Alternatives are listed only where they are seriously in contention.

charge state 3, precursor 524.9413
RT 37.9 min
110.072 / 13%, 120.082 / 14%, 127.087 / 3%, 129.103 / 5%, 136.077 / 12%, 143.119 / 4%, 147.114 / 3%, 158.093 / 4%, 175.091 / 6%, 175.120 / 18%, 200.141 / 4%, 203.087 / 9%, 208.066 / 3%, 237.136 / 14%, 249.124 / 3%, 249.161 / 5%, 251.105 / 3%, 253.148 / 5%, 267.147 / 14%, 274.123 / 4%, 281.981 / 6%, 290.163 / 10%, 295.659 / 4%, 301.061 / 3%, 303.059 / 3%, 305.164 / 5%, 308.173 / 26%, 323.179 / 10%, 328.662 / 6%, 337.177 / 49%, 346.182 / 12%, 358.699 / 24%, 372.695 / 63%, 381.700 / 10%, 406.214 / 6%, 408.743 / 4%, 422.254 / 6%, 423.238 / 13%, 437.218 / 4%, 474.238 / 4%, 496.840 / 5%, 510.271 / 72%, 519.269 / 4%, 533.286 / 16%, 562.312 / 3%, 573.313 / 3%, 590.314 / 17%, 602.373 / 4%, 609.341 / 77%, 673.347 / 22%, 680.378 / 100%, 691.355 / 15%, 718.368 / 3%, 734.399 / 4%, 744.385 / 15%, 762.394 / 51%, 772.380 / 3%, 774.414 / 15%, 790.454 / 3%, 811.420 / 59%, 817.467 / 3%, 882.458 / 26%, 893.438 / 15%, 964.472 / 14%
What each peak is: 110.072 (Imm-H), 120.082 (Imm-F), 158.093 (y1-NH3), 175.091 (int(AM-CO)), 175.120 (y1), 203.087 (int(AM)), 237.136 (b2), 249.124 (int(TF)), 267.147 (b5++), 274.123 (int(AMA)), 290.163 (b3-H2O), 295.659 (b6++), 305.164 (y2-NH3), 308.173 (b3), 337.177 (b7-H2O++), 346.182 (b7++), 372.695 (b8-H2O++), 381.700 (b8++), 406.214 (y7++), 423.238 (y3), 510.271 (y4), 519.269 (precursor-NH3+++), 533.286 (b5), 562.312 (a6), 590.314 (b6), 609.341 (y5), 673.347 (b7-H2O), 680.378 (y6), 691.355 (b7), 734.399 (a8), 744.385 (b8-H2O), 762.394 (b8), 811.420 (y7), 882.458 (y8), 893.438 (b9), 964.472 (b10)
Leading candidate: HVAPQGTAMAVSTFR - 99%
PTMs: none
Calculated monoisotopic mass: 1571.7878 Da
Error: +9.0 ppm
Matched intensity: 84%
Bonds covered: 11 of 14
Species: Homo sapiens

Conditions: Biological source: Homo sapiens. The spectra were recorded with HCD fragmentation.